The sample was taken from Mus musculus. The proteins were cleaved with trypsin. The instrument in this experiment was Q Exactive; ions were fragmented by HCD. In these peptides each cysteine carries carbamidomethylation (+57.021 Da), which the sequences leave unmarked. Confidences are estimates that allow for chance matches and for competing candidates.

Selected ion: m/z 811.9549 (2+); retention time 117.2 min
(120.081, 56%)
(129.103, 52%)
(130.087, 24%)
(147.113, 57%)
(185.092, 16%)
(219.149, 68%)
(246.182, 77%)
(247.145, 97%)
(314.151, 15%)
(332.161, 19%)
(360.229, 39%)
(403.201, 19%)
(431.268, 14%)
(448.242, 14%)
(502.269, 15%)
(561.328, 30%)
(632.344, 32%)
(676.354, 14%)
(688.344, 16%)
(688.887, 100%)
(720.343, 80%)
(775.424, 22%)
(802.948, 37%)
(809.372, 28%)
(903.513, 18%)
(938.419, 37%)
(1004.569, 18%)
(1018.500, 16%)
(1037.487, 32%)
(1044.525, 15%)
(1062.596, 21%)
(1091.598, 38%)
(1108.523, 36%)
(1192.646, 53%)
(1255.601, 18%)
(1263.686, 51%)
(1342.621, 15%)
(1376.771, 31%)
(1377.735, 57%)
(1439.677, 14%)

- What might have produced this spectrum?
    FVIATSTKVDISDVK	99%

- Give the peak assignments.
    147.11 y1
  246.18 y2
  448.24 y4
  561.33 y5
  676.35 y6
  775.42 y7
  903.51 y8
  1004.57 y9
  1091.60 y10
  1192.65 y11
  1263.69 y12
  632.34 y12++
  1376.77 y13
  688.89 y13++
  247.15 b2
  360.23 b3
  431.27 b4
  1062.60 b10
  1377.74 b13
  129.10 y1-H2O
  130.09 y1-NH3
  219.15 a2
  802.95 prec-H2O++
  120.08 imm(F)
Further peaks fit a co-eluting peptide: IAPSFAVESM[Oxidation]EDALK [z=2] - y7 809.37, y8 938.42, y9 1037.49, y10 1108.52, y11 1255.60, y12 1342.62, y13 1439.68